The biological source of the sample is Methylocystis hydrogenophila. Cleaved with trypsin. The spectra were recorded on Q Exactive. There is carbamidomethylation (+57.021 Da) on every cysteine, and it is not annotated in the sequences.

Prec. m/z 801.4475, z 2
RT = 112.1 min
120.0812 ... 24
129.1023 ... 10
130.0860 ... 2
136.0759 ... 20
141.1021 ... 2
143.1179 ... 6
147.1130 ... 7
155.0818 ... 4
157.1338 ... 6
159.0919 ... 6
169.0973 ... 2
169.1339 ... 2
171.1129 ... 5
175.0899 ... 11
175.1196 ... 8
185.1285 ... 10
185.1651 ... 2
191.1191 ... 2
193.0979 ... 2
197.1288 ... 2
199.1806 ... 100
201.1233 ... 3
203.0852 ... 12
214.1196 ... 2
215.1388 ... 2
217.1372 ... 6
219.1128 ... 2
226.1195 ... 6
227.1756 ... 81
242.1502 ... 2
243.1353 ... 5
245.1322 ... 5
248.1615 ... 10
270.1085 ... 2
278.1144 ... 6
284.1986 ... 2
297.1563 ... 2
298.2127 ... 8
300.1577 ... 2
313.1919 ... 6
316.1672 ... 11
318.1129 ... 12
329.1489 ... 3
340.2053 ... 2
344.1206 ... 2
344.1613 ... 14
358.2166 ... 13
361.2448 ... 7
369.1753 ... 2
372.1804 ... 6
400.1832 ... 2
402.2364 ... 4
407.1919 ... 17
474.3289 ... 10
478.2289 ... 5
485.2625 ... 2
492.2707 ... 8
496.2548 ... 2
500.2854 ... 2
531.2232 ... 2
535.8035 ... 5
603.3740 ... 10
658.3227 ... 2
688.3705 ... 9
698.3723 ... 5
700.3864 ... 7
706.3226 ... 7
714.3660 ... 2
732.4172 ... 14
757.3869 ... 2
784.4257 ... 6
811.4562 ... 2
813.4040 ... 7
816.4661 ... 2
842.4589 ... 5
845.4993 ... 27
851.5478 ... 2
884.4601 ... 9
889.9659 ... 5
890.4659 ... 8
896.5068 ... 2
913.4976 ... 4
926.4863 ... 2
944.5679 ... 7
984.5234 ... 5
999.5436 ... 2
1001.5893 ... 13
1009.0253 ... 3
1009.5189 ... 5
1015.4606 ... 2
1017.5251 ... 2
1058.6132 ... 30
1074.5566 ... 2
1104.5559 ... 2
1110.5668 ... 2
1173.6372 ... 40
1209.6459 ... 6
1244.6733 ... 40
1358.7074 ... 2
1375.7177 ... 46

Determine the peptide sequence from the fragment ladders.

The 2+ precursor ion, m/z 801.4475, has neutral mass 1600.880 Da.

y ions: C-terminus first, starting mass water plus a proton (19.018):
y1 147.1130: +128.0952 = K
y2 248.1615: +101.0485 = T
y3 361.2448: +113.0833 = L/I
y4 474.3289: +113.0841 = L/I
y5 603.3740: +129.0451 = E
y6 732.4172: +129.0432 = E
y7 845.4993: +113.0821 = L/I
y8 944.5679: +99.0686 = V
y9 1001.5893: +57.0214 = G
y10 1058.6132: +57.0239 = G
y11 1173.6372: +115.0240 = D
y12 1244.6733: +71.0361 = A
y13 1375.7177: +131.0444 = M
From the end of the y ladder to the whole peptide (MH+): 226.17 = perhaps L/I + L/I

b series from the N-terminal end, starting value H+ (1.007):
b2 227.1756: +226.1683 = perhaps L/I + L/I
b3 358.2166: +131.0410 = M
b ion 658.3227: +300.1061 = possibly H + Y, or N + W
b ion 757.3869: +99.0642 = V

What the steps support is {226.1683}MADGGVLEELLTK; they leave the rest open. L = Leu or Ile.

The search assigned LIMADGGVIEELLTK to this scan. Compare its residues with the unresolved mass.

LI accounts for the 226.1683 gap (calc. 226.168).
Its calculated mass is 1600.875 Da, and the precursor gives 1600.880.

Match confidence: near certain
Peaks accounted for: 147.1130 -> y(1) +K | 248.1615 -> y(2) +T | 361.2448 -> y(3) +L | 474.3289 -> y(4) +L | 603.3740 -> y(5) +E | 732.4172 -> y(6) +E | 845.4993 -> y(7) +I | 944.5679 -> y(8) +V | 1001.5893 -> y(9) +G | 1058.6132 -> y(10) +G | 1173.6372 -> y(11) +D | 1244.6733 -> y(12) +A | 1375.7177 -> y(13) +M | 227.1756 -> b(2) +LI | 358.2166 -> b(3) +M | 658.3227 -> b(7) | 757.3869 -> b(8) +V | 129.1023 -> y(1)-H2O | 130.0860 -> y(1)-NH3 | 340.2053 -> b(3)-H2O | 199.1806 -> a(2) | 175.0899 -> int. MA-CO | 197.1288 -> int. LT-H2O | 203.0852 -> int. MA | 214.1196 -> int. GGV | 215.1388 -> int. LT | 217.1372 -> int. IM-CO | 243.1353 -> int. IE | 245.1322 -> int. IM | 316.1672 -> int. IMA | 318.1129 -> int. MAD | 329.1489 -> int. DGGV | 485.2625 -> int. IEEL